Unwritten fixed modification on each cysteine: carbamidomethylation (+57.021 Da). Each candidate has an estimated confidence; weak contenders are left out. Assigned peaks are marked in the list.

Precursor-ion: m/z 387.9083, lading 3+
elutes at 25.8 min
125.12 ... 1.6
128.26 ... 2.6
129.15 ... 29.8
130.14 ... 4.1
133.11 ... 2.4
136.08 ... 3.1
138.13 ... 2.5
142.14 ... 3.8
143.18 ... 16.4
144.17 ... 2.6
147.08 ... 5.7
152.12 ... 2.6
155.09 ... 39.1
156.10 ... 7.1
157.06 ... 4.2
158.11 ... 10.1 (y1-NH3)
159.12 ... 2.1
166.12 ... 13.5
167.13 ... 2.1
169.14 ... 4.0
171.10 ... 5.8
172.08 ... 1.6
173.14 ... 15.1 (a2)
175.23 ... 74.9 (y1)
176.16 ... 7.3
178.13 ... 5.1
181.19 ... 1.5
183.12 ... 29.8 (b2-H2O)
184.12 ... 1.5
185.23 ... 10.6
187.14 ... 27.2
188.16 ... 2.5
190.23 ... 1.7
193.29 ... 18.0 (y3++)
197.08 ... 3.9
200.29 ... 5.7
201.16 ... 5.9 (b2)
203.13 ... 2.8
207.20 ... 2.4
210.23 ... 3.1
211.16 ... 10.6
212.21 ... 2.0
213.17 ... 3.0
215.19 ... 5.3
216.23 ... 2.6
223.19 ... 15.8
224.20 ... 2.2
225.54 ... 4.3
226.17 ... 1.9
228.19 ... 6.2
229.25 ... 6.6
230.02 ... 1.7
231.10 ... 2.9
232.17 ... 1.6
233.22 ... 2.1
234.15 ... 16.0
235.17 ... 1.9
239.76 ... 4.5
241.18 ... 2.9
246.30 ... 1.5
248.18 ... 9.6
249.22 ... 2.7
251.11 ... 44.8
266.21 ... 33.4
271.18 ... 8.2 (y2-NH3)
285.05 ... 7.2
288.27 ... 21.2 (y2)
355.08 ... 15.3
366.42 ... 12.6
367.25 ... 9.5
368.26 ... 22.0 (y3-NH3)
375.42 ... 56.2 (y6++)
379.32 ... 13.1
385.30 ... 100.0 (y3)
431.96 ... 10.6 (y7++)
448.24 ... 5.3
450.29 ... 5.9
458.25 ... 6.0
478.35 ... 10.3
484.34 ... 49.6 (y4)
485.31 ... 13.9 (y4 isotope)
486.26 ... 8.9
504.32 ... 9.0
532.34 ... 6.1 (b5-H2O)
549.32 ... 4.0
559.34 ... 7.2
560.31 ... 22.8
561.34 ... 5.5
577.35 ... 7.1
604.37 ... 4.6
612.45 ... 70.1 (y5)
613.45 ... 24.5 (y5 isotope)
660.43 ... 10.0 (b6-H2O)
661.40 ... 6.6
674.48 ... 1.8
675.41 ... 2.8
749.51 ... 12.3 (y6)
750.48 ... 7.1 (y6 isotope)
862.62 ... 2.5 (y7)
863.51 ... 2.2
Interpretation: EAVLHKVPLR
Confidence: 99%
Other candidates: -
Monoisotopic mass: 1160.7030 Da
Explained intensity: 49%
Bonds covered: 8 of 9
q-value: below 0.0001

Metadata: Source species: Mycolicibacterium smegmatis. The sample: material: whole cells; medium: Middlebrook 7H9; time: mid-exponential phase (OD600 0.8); genotype: wild type. Proteins were subjected to digestion with trypsin. The instrument used was Orbitrap Fusion. Expect fragment mass errors of up to 0.5 m/z.